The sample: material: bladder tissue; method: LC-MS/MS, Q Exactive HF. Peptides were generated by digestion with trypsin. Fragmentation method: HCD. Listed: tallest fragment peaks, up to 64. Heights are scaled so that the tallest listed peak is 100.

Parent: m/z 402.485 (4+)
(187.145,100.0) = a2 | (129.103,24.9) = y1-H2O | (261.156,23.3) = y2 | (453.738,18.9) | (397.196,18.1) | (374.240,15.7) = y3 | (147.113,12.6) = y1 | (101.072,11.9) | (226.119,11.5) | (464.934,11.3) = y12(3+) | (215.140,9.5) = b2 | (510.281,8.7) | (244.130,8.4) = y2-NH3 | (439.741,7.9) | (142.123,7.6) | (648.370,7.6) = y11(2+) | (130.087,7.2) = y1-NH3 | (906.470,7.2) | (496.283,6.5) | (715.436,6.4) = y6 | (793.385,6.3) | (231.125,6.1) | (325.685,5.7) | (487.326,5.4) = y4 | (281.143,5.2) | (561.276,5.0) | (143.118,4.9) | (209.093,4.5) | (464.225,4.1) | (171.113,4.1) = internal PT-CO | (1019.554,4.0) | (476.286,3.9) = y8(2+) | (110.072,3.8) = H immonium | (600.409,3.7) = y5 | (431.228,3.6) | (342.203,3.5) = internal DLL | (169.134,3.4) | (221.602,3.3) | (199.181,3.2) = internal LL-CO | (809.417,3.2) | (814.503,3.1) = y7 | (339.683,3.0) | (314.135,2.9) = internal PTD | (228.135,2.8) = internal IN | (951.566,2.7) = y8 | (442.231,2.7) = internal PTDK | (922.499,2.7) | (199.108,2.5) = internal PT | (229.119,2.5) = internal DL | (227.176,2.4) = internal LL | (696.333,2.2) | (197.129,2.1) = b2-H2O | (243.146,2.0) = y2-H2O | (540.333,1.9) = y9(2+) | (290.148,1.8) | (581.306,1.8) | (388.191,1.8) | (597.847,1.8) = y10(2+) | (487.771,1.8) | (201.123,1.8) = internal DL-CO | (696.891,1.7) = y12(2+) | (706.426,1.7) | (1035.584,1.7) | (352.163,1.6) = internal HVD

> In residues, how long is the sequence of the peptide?
Peptide length = 14 residues.

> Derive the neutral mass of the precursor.
Neutral mass = 4 × (m/z − 1.00728) = 1605.911 Da.

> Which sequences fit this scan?
1. TIPTDKHVDLLINK (prob. 99%)